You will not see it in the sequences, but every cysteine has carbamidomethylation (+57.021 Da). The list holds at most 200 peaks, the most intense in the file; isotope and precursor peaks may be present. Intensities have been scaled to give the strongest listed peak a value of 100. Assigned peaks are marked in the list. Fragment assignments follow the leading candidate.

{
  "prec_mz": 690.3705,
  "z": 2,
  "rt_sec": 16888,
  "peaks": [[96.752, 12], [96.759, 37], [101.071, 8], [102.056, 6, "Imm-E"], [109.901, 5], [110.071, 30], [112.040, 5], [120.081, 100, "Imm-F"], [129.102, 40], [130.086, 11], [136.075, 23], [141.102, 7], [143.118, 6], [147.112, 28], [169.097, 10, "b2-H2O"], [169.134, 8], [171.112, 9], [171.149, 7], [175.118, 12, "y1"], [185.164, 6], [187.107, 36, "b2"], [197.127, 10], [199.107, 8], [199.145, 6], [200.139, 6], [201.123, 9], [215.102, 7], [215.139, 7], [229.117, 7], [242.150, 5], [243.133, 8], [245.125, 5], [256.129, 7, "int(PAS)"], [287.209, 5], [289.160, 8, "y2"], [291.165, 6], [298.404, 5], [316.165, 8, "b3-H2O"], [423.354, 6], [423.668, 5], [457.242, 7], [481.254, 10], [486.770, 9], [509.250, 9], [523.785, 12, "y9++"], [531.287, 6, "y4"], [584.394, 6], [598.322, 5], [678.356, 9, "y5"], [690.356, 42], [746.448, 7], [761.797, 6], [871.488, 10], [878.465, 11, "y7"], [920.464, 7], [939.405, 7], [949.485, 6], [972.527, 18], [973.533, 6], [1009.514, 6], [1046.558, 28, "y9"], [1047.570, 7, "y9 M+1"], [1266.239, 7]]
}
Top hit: VSFPASIFLENR (almost certain)
PTMs: none | Calculated monoisotopic mass: 1378.7245 Da | Error: +1.4 ppm | Intensity explained: 34% | Cleavages seen: 7 of 11 | Measured neutral mass: 1378.726 Da | Residues the ladder does not order: V1-S2, P4-A5, S6-I7, L9-E10

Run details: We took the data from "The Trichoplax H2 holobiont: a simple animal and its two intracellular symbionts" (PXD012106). Organism: Trichoplax sp. H2. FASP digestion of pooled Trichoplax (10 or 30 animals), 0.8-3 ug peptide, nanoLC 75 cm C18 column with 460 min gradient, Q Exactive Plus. Sample details: material: whole animals. Cleaved with trypsin. Fragmentation method: HCD.